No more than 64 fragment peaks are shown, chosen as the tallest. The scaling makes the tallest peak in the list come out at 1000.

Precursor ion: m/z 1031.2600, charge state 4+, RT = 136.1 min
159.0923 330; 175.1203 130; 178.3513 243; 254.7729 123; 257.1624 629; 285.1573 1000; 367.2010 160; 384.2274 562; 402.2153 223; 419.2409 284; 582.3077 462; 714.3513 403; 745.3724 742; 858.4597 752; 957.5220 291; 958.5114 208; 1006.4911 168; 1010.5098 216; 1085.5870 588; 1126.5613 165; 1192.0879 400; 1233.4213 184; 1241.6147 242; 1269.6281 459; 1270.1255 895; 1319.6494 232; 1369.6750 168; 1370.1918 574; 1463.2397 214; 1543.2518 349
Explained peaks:
175.1203: y1
419.2409: y3
582.3077: y4
745.3724: y5
858.4597: y6
957.5220: y7
1085.5870: y8
1010.5098: y15++
1269.6281: y20++
1369.6750: y22++
285.1573: b2
384.2274: b3
714.3513: b6
402.2153: y3-NH3
367.2010: b3-NH3
257.1624: a2
159.0923: imm W
1270.1255: y20++ iso1
Rank 1: [Carbamidomethyl]-NLVSQDPVQC[Carbamidomethyl]SVTVGVSQFERC[Carbamidomethyl]GFWVQVLYYPFR, low, 40%
Neutral mass: 4121.011 Da

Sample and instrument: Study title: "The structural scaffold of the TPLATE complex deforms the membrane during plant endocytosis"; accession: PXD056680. The biological source of the sample is Arabidopsis thaliana. Proteolytic enzyme: trypsin.